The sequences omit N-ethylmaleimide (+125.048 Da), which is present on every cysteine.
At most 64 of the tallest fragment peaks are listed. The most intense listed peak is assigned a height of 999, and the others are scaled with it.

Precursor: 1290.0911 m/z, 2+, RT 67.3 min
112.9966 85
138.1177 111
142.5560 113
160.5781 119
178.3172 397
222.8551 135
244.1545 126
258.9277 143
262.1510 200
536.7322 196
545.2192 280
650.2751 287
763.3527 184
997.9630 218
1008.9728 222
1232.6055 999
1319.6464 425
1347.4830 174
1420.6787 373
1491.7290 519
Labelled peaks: 262.15 is y2 +SR | 650.28 is y6 | 763.35 is y7 +I | 1232.61 is y12 | 1319.65 is y13 +S | 1420.68 is y14 +T | 1491.73 is y15 +A | 1008.97 is y19++ | 545.22 is b6-H2O
Peptide: ESSSATPTCVATSPSLTAIGTDDSR - high
Modified residues: only the fixed ones
Precursor error: -1.1 ppm
Matched intensity: 66%
Bond coverage: 8 of 24
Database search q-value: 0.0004
Precursor neutral mass: 2578.168 Da

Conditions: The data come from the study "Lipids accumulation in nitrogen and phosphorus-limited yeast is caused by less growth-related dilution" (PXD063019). Species listed for the study: Yarrowia lipolytica and Rhodotorula toruloides. Enzyme used for proteolysis: trypsin. Fragment ions were generated by HCD.